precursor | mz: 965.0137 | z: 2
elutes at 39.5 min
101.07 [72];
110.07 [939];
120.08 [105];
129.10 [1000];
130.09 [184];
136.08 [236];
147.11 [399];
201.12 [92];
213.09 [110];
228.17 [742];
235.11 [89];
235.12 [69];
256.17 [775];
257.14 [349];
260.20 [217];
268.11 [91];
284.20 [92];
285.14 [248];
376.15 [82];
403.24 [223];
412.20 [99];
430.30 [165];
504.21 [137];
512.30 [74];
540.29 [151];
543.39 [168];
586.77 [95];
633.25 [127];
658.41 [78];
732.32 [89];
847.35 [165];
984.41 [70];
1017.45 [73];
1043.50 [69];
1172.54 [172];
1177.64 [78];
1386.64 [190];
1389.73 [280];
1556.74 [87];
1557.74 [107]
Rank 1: (+57.02)-VVFHPDYQEVDIGLIK (confidence 0.65)
Neutral mass: 1928.013 Da
Peaks accounted for: 129.10 = a1, 110.07 = imm. H, 256.17 = b2, 228.17 = a2, 147.11 = y1, 257.14 = int(FH-CO), 1389.73 = y12, 285.14 = int(FH), 136.08 = imm. Y, 403.24 = b3, 260.20 = y2, 1386.64 = b11, 130.09 = y1-NH3, 1172.54 = b9, 543.39 = y5, 430.30 = y4, 540.29 = b4, 504.21 = int(PDYQ), 633.25 = int(PDYQE), 213.09 = int(PD), 1557.74 = b13 M+1, 120.08 = imm. F, 586.77 = b9++, 284.20 = int(IGL), 732.32 = int(PDYQEV), 1556.74 = b13, 376.15 = int(PDY), 658.41 = y6, 1177.64 = y10, 512.30 = a4, 101.07 = imm. Q, 235.12 = int(HP), 1043.50 = b8

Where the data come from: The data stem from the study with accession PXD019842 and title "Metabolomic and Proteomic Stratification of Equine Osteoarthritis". The biological material was derived from Equus caballus. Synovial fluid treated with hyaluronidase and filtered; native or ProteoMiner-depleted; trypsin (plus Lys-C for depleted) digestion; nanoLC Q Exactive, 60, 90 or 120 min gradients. Sample details: material: synovial fluid; extract: native (no depletion). Proteolysis: trypsin. For these measurements the instrument was Q Exactive.